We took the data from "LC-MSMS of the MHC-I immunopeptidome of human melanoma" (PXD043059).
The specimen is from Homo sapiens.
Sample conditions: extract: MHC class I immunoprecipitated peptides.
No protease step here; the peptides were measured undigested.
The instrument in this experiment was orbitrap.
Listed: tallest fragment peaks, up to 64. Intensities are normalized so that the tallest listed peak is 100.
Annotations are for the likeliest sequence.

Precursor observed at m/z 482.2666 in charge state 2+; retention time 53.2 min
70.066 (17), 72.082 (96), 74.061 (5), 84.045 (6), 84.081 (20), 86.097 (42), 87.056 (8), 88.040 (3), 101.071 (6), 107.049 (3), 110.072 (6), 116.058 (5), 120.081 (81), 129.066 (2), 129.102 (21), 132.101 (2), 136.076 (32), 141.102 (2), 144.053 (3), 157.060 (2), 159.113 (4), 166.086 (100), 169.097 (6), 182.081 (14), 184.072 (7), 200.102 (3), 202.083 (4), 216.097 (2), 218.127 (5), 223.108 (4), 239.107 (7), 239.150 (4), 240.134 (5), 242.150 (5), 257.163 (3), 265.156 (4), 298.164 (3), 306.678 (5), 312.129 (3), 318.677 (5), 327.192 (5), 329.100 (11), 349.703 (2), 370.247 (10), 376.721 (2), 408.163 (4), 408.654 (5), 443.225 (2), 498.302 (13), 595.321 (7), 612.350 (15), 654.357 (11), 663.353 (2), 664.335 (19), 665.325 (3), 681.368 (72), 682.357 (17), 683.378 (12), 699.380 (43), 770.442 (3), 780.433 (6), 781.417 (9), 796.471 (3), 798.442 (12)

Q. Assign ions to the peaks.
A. y1 = 166.086; imm(V) = 72.082; imm(F) = 120.081; b6-H2O = 681.368; b6 = 699.380; imm(L/I) = 86.097; imm(K-NH3) = 84.081; b6-NH3 = 682.357; b5 = 612.350; b4 = 498.302; b7 = 798.442; b3 = 370.247; b7-NH3 = 781.417; imm(N) = 87.056; int(NS-H2O) = 184.072; b5-NH3 = 595.321; imm(Q-NH3) = 84.045; b7-H2O = 780.433; imm(Q) = 101.071; b2-NH3 = 240.134; b5++ = 306.678; int(QI) = 242.150; b2-H2O = 239.150; y2 = 265.156; int(NS) = 202.083; b2 = 257.163; b5-NH3++ = 298.164; int(IQNS) = 443.225

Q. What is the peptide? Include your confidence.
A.
* KQIQNSVF, very high, 99%

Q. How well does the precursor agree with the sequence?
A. From the calculated m/z, 482.2665, an error of +0.1 ppm follows.

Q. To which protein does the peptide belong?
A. Nuclear factor of activated T-cells 5 (NFAT5, O94916), residues 998 to 1005.

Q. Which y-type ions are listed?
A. y1 and y2.